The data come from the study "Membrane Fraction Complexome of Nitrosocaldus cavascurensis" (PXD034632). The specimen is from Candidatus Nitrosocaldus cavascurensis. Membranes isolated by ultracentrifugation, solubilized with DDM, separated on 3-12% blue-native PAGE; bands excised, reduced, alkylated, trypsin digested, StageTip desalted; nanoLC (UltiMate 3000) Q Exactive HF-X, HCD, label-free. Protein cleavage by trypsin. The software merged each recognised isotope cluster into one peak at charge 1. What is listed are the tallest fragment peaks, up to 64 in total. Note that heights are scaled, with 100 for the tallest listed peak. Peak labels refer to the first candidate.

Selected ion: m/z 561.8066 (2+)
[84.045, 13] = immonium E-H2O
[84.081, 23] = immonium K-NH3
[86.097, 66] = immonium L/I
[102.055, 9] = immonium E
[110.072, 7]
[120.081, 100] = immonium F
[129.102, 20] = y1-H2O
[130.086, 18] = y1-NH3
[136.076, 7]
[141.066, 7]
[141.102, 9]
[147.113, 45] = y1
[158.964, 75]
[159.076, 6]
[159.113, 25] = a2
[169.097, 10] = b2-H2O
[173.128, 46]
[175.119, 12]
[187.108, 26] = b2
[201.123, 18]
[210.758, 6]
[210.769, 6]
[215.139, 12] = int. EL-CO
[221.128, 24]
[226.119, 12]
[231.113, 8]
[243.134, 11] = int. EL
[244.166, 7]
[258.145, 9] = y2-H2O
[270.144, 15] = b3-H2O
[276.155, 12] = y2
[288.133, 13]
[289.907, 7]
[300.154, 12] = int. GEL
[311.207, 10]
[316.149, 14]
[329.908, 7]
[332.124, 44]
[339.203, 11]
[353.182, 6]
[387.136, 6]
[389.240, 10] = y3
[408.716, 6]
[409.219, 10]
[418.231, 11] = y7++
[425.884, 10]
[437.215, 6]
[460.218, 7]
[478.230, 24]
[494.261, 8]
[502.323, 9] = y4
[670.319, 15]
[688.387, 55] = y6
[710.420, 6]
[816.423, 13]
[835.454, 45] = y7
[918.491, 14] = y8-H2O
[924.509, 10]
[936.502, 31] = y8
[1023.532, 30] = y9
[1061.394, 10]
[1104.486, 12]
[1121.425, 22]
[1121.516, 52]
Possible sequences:
1) VSTFGELIEK | high
Mods: none; Calculated monoisotopic mass: 1121.5968 Da; Intensity explained: 52%; Bonds covered: 8 of 9; From protein: CRISPR-associated nuclease/helicase Cas3 (cas3, A0A2K5ATK8); Residues: 767-776; Protein's organism: Candidatus Nitrosocaldus; Measured neutral mass: 1121.599 Da; Order not fixed by the main ion series: G5-E6